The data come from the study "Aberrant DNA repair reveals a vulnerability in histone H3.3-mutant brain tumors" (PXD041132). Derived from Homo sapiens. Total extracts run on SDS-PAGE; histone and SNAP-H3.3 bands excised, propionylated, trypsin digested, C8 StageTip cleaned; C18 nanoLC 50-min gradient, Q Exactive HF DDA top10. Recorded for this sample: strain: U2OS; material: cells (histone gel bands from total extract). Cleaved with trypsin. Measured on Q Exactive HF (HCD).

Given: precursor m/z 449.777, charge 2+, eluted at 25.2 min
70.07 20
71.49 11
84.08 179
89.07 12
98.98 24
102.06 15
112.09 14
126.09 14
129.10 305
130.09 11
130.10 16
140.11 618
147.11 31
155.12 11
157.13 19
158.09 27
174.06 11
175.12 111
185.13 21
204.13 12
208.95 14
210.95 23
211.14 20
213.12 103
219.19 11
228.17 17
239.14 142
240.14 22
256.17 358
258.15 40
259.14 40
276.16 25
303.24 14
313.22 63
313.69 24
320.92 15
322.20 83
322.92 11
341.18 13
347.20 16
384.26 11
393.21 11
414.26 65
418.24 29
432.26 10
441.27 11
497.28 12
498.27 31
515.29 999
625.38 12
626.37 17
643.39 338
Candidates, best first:
* AK(prop)KPAATR | strong
Chemical formula: C39H71N13O11; Theoretical neutral mass: 897.5396 Da; Taxon: Homo sapiens; Neutral mass: 897.539 Da
Annotation: 515.29 y5, 256.17 b2, 643.39 y6, 84.08 Imm-K-17, 239.14 b2-17, 175.12 y1, 322.20 y6^2, 414.26 y7^2, 313.22 K(prop)K internal, 259.14 y2-17, 498.27 y5-17, 418.24 y4, 158.09 y1-17, 313.69 y6-17^2, 240.14 PAA internal, 70.07 Imm-P, 228.17 a2, 626.37 y6-17, 347.20 y3, 112.09 Imm-R-17, 341.18 PAAT internal, 625.38 y6-18, 497.28 y5-18, 384.26 b3, 441.27 prec-17^2